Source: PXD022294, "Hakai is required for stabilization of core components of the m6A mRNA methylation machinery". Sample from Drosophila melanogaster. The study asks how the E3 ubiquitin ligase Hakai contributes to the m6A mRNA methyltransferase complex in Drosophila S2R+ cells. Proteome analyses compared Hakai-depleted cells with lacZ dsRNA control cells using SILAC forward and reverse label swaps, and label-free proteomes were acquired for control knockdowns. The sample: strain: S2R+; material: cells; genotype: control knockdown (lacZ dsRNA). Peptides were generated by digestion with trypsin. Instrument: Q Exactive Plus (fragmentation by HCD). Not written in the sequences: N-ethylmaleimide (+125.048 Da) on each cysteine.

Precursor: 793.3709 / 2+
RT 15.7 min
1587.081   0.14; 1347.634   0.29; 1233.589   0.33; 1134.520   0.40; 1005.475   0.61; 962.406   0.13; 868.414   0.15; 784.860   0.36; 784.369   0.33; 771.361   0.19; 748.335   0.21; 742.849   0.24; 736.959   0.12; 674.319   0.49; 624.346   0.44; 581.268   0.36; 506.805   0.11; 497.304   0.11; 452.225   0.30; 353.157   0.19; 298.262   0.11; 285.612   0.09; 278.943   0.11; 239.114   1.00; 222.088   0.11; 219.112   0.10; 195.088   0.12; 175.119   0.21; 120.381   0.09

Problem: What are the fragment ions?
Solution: 175.119 y1+ +R, 624.346 y5+, 868.414 y7+ +ED, 1005.475 y8+ +H, 1134.520 y9+ +E, 1233.589 y10+ +V, 1347.634 y11+ +N, 674.319 y11++, 742.849 y12++ +H, 239.114 b2+ +TH, 353.157 b3+ +N, 452.225 b4+ +V, 581.268 b5+ +E, 784.369 precursor-H2O++, 784.860 precursor-NH3++

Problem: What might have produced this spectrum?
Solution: THNVEHEDTGKYR
Estimated confidence: very strong

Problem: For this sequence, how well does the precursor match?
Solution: m/z (calc) = 793.3713; error = -0.5 ppm.